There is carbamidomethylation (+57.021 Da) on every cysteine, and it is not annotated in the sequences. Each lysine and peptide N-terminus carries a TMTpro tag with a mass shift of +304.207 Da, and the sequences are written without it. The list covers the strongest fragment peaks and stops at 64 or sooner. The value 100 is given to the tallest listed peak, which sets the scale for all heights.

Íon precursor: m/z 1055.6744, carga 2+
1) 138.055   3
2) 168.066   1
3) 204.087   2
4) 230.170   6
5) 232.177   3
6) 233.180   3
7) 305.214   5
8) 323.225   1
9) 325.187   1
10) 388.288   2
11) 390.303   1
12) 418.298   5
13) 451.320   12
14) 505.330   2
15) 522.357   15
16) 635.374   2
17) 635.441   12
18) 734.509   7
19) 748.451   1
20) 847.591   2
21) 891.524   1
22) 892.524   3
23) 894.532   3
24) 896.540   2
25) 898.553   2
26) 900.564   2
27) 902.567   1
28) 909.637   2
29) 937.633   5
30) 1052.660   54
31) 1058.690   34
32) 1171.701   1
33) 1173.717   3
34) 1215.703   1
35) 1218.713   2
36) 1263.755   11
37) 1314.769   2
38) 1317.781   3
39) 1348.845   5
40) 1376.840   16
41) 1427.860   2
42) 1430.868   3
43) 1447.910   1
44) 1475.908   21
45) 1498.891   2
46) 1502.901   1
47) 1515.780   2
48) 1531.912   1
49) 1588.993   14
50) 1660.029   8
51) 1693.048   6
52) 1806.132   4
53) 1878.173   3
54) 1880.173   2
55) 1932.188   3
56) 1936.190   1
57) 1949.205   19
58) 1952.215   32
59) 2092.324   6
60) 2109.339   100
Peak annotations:
451.320	y1 +K
522.357	y2 +A
635.441	y3 +I
734.509	y4 +V
847.591	y5 +I
1058.690	y7 +PN
1173.717	y8 +D
1693.048	y10 +SK
418.298	b1 +L
505.330	b2 +S
937.633	b3 +K
1052.660	b4 +D
1263.755	b6 +PN
1376.840	b7 +I
1475.908	b8 +V
1588.993	b9 +I
1660.029	b10 +A
390.303	a1
909.637	a3
1348.845	a7
1447.910	a8
325.187	int. PNI
305.214	whole tag
Proposed peptides:
1. LSKDPNIVIAK (0.99)
PTMs: only the fixed ones
Molecular formula: C78[13C]21H171N17[15N]6O25
Protein: Protein disulfide-isomerase A3 (Pdia3, P11598)
Position in protein: 423-433
Stretches of unproven order: P5-N6

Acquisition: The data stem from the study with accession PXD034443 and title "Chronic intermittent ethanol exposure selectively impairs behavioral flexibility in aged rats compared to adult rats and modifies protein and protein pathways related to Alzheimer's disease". Sample species: Rattus norvegicus. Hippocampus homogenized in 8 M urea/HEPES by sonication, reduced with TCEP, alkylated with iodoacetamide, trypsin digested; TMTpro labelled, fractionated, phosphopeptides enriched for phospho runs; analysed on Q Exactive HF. The peptides come from proteins digested with trypsin. Spectra from Q Exactive HF.